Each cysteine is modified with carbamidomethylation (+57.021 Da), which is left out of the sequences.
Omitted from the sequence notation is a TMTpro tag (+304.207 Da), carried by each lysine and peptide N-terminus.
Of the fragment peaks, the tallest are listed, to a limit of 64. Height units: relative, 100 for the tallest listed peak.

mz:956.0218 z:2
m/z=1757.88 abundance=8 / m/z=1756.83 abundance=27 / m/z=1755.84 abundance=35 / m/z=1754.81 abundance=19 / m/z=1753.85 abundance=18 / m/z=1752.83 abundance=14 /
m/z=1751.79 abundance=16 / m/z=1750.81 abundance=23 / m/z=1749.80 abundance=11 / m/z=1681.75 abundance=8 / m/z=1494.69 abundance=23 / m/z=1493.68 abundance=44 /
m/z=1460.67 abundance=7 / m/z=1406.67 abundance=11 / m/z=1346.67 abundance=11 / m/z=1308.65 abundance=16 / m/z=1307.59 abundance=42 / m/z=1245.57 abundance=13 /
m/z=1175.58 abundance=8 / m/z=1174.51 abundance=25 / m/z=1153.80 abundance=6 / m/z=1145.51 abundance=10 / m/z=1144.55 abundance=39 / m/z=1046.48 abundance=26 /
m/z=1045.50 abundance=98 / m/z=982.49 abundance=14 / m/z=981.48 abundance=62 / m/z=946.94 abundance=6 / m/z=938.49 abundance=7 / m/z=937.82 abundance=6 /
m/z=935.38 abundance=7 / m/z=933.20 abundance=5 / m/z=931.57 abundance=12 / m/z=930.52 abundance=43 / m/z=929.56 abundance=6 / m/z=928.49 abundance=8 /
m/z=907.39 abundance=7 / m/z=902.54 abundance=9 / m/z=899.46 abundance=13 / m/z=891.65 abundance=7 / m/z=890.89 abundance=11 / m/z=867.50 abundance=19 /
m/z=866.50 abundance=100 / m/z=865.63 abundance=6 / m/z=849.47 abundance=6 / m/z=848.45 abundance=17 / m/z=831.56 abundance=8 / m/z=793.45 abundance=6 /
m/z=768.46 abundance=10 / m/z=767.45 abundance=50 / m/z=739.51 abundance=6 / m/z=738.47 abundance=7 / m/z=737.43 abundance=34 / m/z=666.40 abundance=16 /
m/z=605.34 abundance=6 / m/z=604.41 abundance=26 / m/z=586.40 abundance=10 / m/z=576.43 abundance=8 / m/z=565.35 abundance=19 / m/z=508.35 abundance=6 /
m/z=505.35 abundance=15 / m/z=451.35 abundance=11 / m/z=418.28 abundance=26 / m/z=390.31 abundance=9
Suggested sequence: ISVYYN(+0.98)EATGGK
Confidence: 99%
Chemical formula: C74[13C]14H137N15[15N]4O27
Calculated monoisotopic mass: 1910.0282 Da
Precursor error: +0.4 ppm
Bonds covered: 11 of 11
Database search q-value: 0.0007
Source protein: Tubulin beta chain (TUBB, P07437)
Protein's organism: Homo sapiens
Measured neutral mass: 1910.029 Da
Peaks accounted for: y6+ (866.50); b6+ (1045.50); y7+ (981.48); b4+ (767.45); y11+ (1493.68); b5+ (930.52); y9+ (1307.59); y8+ (1144.55); y5+ (737.43); b6+ isotope (1046.48); b1+ (418.28); b3+ (604.41); b7+ (1174.51); y11+ isotope (1494.69); y6+ isotope (867.50); y3+ (565.35); y6-H2O+ (848.45); y4+ (666.40); y9+ isotope (1308.65); b2+ (505.35); y7+ isotope (982.49); b8+ (1245.57); b5+ isotope (931.57); b9+ (1346.67); y10+ (1406.67); y1+ (451.35); b4+ isotope (768.46); b3-H2O+ (586.40); y8+ isotope (1145.51); a5+ (902.54); a1+ (390.31); b7+ isotope (1175.58); a3+ (576.43); y5+ isotope (738.47); b11+ (1460.67); y2+ (508.35); precursor-H2O++ (946.94); b3+ isotope (605.34)

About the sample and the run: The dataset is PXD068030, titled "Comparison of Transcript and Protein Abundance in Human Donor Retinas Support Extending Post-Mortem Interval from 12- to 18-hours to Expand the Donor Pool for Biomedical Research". Taxonomy: Homo sapiens. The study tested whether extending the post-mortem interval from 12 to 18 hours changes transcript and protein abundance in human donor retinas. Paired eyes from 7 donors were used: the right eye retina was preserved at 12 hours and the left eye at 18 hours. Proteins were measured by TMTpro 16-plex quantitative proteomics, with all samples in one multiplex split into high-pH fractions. Proteolytic enzyme: trypsin. These are CID spectra acquired on Orbitrap Eclipse. Fragment m/z values are accurate only to about 0.5.